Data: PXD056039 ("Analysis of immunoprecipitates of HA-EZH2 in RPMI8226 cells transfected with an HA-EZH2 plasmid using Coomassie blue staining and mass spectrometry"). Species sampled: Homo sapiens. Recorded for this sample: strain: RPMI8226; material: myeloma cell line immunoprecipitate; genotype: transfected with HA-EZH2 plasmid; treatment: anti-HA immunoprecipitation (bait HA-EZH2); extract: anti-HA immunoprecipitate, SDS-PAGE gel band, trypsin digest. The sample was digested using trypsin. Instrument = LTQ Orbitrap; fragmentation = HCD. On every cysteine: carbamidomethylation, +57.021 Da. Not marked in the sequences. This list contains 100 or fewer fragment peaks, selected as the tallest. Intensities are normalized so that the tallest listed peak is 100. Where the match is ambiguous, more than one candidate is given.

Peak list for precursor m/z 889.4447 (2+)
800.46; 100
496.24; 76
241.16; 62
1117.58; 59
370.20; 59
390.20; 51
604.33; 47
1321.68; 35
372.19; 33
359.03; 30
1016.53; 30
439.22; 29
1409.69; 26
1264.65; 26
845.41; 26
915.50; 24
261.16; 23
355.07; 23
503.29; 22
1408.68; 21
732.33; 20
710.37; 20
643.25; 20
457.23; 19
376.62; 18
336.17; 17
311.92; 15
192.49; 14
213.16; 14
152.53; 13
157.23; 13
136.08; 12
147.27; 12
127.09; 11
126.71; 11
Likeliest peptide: (fo)-LVESGFTTDPVTIENK
Est. probability: 0.85
Modified residues: formylation on the N-terminus
Molecular formula: C78H124N18O29
Calculated mass: 1776.8782 Da
Intensity explained: 76%
Cleavages seen: 12 of 15
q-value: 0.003
Observed mass: 1776.875 Da
Order taken from the database: L1-V2, P10-V11, N15-K16
Annotated peaks:
y7+: 800.46
b5-H2O+: 496.24
b2+: 241.16
y10+: 1117.58
b3+: 370.20
y3+: 390.20
y5+: 604.33
y12+: 1321.68
y3-H2O+: 372.19
y9+: 1016.53
b4-H2O+: 439.22
y13+ 13C: 1409.69
y11+: 1264.65
b8-H2O+: 845.41
y8+: 915.50
y2+: 261.16
y4+: 503.29
y13+: 1408.68
b4+: 457.23
a2+: 213.16